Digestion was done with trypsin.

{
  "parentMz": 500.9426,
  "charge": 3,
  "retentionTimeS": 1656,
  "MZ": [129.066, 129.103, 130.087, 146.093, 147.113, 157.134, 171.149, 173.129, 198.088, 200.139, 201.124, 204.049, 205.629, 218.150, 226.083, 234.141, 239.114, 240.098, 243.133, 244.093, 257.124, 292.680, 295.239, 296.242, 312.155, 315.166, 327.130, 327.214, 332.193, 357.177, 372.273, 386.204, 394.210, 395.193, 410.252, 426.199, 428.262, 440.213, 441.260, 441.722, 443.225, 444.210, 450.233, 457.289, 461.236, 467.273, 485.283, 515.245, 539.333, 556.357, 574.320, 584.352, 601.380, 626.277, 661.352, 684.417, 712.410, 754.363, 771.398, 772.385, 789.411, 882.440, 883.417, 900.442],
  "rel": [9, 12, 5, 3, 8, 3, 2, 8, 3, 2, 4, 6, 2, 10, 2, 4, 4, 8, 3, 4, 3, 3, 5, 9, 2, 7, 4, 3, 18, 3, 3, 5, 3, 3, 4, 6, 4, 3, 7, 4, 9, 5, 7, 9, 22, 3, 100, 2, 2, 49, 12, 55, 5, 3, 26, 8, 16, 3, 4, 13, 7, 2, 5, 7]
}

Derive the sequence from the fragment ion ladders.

Converting the precursor at m/z 500.9426 (3+) to neutral mass gives 1499.806 Da.

From the C-terminus, the y series, with water plus one proton (19.018) as its origin:
y1 147.113: +128.095 = K
y2 218.150: +71.037 = A
y3 332.193: +114.043 = N
y4 461.236: +129.043 = E
y5 574.320: +113.084 = L/I
y6 661.352: +87.032 = S
y7 789.411: +128.059 = Q
Subtract the last y ion from the whole peptide (MH+): 711.40 = a stretch that the mass alone does not identify

The b ions, taken from the N-terminus, build up from a proton (1.007):
b ion 327.214: +326.207 = a stretch that the mass alone does not identify
b ion 428.262: +101.048 = T
b ion 485.283: +57.021 = G
b ion 584.352: +99.069 = V
b ion 712.410: +128.058 = Q

Reading, N- to C-terminus: [326.207 Da]TGVQQSLENAK (unresolved stretches are given as masses). I and L are not distinguished.

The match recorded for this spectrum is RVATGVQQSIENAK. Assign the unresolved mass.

- RVA: calculated 326.207, observed 326.207
Peptide mass: 1499.806 Da (calculated).

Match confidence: high, 99%
Matched peaks: y1-18 = 129.103, y1-17 = 130.087, y1 = 147.113, y2-18 = 200.139, y2-17 = 201.124, b4-18^2+ = 205.629, y2 = 218.150, internal EN-18 = 226.083, b5-18^2+ = 234.141, internal IE = 243.133, internal EN = 244.093, internal QQ = 257.124, b6^2+ = 292.680, y3-17 = 315.166, b3 = 327.214, y3 = 332.193, internal IEN = 357.177, y7-18^2+ = 386.204, b4-18 = 410.252, b4 = 428.262, y4-18 = 443.225, y4-17 = 444.210, y8-18^2+ = 450.233, a5 = 457.289, y4 = 461.236, b5-18 = 467.273, b5 = 485.283, a6 = 556.357, y5 = 574.320, b6 = 584.352, y6 = 661.352, a7 = 684.417, b7 = 712.410, y7-18 = 771.398, y7-17 = 772.385, y7 = 789.411, y8-17 = 900.442